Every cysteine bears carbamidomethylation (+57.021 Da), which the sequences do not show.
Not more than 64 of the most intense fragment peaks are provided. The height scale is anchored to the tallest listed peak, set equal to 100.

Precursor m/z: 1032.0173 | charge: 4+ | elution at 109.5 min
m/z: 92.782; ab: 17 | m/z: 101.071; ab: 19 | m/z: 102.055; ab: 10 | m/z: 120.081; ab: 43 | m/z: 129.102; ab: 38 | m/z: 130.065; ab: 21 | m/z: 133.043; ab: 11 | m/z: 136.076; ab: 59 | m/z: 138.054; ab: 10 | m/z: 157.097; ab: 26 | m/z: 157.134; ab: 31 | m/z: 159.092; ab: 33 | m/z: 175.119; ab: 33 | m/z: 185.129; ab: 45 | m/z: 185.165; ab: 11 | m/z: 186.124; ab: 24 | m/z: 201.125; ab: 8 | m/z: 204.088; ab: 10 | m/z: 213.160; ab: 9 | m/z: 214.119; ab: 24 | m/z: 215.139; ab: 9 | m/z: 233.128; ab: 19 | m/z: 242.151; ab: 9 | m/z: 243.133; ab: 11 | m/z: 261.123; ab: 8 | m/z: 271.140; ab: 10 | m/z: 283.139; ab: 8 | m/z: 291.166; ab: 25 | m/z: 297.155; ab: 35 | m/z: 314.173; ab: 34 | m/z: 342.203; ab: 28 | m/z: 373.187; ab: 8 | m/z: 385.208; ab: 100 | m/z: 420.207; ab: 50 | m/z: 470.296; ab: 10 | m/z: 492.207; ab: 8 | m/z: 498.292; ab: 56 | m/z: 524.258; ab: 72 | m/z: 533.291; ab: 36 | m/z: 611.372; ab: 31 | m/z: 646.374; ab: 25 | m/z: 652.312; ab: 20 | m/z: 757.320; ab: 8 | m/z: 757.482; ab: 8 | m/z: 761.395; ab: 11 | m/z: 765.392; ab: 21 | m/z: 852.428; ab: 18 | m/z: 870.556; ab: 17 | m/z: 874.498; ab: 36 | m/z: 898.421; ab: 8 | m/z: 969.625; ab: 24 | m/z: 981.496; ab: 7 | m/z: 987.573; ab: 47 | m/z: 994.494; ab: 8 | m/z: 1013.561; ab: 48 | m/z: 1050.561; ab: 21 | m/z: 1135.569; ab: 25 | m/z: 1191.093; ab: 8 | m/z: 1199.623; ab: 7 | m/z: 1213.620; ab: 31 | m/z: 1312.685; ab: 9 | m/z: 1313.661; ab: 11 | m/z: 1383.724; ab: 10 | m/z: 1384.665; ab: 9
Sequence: ALEAFDLDPAQWGVNVQPYSGSPANLAVYTALLQPHDR as its M+1 isotope, likely, 65% or ALEAFDLDPAQWGVN[Deamidated]VQPYSGSPANLAVYTALLQPHDR, long shot, 10% or ALEAFDLDPAQ[Deamidated]WGVNVQPYSGSPANLAVYTALLQPHDR, long shot, 5%
Protein match: Serine hydroxymethyltransferase, mitochondrial (SHMT2, P34897); Residues: 123-160; Taxon: Homo sapiens; Observed mass: 4124.040 Da (M+1 peak)
Peak identities for the leading candidate: 175.119 (y1); 524.258 (y4); 652.312 (y5); 765.392 (y6); 1050.561 (y9); 1213.620 (y10); 1312.685 (y11); 1383.724 (y12); 1135.569 (y21++); 1199.623 (y22++); 185.129 (b2); 314.173 (b3); 385.208 (b4); 1191.093 (y22-NH3++); 157.134 (a2); 129.102 (int. GV-CO); 157.097 (int. GV); 186.124 (int. VN-CO); 214.119 (int. VN); 215.139 (int. LE-CO); 233.128 (int. PY-CO); 242.151 (int. LQ); 243.133 (int. LE); 261.123 (int. PY); 271.140 (int. GVN); 283.139 (int. PAN); 297.155 (int. PAQ); 492.207 (int. PYSGS); 101.071 (immonium Q); 102.055 (immonium E); 120.081 (immonium F); 136.076 (immonium Y); 159.092 (immonium W)

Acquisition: Biological source: Homo sapiens. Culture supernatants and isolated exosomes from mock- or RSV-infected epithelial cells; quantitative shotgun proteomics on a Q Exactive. The sample: material: exosomes. Digestion: trypsin. For these spectra the fragmentation method was HCD.